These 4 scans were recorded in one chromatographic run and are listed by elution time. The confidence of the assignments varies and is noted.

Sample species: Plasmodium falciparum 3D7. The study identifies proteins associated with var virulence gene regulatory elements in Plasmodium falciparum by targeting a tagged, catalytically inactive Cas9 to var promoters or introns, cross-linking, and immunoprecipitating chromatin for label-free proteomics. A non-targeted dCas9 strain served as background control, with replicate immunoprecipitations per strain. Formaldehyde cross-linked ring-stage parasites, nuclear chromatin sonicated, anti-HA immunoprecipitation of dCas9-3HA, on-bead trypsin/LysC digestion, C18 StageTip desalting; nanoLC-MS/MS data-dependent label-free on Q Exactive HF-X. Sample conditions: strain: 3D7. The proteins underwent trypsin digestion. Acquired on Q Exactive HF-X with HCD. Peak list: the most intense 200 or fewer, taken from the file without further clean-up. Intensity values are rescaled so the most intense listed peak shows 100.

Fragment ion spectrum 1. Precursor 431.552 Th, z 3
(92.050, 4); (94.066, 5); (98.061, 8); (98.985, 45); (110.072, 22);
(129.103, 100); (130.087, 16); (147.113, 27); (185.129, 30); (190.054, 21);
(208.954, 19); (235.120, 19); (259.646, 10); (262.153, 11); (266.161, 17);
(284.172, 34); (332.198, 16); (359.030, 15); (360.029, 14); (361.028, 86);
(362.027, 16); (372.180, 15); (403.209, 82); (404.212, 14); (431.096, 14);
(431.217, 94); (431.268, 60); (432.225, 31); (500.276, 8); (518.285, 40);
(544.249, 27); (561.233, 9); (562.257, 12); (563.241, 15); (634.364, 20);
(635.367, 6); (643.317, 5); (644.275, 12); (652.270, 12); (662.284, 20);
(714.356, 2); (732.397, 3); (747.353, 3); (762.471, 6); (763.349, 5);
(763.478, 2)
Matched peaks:
147.11,y1 +K
284.17,y2 +H
518.29,y4 +PH
259.65,y4++
190.05,b1 +(ac)-M(ox)
561.23,b4 +DKQ
662.28,b5 +T
129.10,y1-H2O
130.09,y1-NH3
266.16,y2-H2O
500.28,y4-H2O
644.28,b5-H2O
372.18,internal-PHH
110.07,imm(H)
Ranking:
1. (ac)-M(ox)DKQTLPHHK, good
Chemical formula: C55H89N17O17S | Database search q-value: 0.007

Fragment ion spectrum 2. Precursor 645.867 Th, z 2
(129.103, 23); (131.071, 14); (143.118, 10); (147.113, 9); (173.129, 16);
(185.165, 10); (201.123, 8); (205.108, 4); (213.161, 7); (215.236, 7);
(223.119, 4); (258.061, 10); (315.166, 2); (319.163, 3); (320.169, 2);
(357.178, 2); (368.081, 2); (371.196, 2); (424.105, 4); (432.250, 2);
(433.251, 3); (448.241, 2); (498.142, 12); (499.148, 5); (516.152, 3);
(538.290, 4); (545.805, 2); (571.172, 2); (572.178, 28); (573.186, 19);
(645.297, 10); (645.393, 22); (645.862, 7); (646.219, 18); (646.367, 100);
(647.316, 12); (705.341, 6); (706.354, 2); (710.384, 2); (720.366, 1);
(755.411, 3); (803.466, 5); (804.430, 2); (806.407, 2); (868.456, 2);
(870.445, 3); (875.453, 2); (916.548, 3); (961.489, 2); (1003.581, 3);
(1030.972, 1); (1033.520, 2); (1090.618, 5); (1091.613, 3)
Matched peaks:
147.11,y1 +K
803.47,y7
916.55,y8 +I
1003.58,y9 +S
1090.62,y10 +S
545.81,y10++
201.12,b2 +SL
129.10,y1-H2O
357.18,b4-H2O
173.13,a2
315.17,internal-NSL
1091.61,y10 isotope
Ranking:
1. SLSSIDVNSLKK, good
Chemical formula: C55H99N15O20 | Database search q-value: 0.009

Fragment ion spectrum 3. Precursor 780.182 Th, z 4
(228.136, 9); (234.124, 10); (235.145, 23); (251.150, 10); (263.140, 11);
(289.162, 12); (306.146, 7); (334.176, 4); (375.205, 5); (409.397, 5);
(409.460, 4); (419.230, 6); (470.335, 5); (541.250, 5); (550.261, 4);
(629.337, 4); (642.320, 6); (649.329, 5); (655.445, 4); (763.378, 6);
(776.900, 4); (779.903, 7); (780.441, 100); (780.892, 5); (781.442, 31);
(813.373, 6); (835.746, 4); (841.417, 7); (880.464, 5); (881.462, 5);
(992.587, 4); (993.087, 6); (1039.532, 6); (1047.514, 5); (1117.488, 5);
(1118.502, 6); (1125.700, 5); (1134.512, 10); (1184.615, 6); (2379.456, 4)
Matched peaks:
470.34,y4
655.45,y6 +GK
1125.70,y10
992.59,y18++
251.15,b2 +HL
550.26,b5 +PSD
649.33,b6 +V
763.38,b7 +N
993.09,y18++ isotope
Ranking:
1. HLPSDVNGNSLANTVNFVILNKDGKPILK, good
Chemical formula: C139H229N39O42 | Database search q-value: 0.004

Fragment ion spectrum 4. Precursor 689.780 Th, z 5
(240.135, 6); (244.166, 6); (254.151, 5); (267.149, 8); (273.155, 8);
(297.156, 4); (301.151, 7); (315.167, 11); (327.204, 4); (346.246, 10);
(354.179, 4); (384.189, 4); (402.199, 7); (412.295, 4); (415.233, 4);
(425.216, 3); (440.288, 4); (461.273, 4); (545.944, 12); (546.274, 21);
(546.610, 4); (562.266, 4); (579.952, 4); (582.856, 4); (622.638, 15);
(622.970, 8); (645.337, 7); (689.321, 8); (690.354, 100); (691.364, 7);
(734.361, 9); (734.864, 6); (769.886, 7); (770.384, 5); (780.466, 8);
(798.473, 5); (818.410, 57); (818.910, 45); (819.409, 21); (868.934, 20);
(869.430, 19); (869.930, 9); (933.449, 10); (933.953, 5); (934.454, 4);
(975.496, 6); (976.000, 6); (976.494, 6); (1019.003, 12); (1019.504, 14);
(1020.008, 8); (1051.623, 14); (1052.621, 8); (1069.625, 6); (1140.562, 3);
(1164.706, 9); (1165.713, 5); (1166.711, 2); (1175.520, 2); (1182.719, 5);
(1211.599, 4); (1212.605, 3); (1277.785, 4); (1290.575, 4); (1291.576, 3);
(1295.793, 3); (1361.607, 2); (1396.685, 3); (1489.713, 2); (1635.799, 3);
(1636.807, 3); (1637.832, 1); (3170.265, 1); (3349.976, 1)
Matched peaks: none made
Ranking: no reliable match